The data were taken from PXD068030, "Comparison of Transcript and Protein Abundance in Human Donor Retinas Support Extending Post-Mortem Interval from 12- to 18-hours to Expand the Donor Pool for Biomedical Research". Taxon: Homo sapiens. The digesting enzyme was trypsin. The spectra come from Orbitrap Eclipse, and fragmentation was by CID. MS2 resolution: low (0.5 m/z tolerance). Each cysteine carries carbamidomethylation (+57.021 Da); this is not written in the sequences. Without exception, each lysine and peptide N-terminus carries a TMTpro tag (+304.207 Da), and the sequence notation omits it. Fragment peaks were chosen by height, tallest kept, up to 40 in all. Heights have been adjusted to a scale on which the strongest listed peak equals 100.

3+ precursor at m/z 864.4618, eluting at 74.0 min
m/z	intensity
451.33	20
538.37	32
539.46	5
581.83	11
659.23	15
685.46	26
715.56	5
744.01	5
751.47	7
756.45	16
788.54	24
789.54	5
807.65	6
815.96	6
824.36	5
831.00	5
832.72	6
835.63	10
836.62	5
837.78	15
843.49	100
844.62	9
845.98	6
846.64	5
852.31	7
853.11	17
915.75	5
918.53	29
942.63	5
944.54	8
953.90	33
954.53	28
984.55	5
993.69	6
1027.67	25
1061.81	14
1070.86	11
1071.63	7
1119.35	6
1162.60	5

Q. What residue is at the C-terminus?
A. Residue: lysine (K).

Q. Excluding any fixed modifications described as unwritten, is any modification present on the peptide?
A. Nope.

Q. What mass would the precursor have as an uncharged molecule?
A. 2590.364 Da, i.e. (m/z − 1.00728) × 3.

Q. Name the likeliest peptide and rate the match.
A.
1. QLIEPVQYDEQGMAFSK, 0.99

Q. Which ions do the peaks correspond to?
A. 451.33 (y1), 538.37 (y2), 685.46 (y3), 756.45 (y4), 944.54 (y6), 659.23 (y9 2+), 788.54 (b4), 984.55 (b6), 824.36 (b11 2+), 853.11 (b12 2+), 918.53 (b13 2+), 953.90 (b14 2+), 1027.67 (b15 2+), 751.47 (b10-H2O 2+), 539.46 (y2 iso1), 789.54 (b4 iso1)

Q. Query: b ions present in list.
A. b4, b6, b11, b12, b13, b14 and b15.

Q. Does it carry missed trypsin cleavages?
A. No missed cleavages.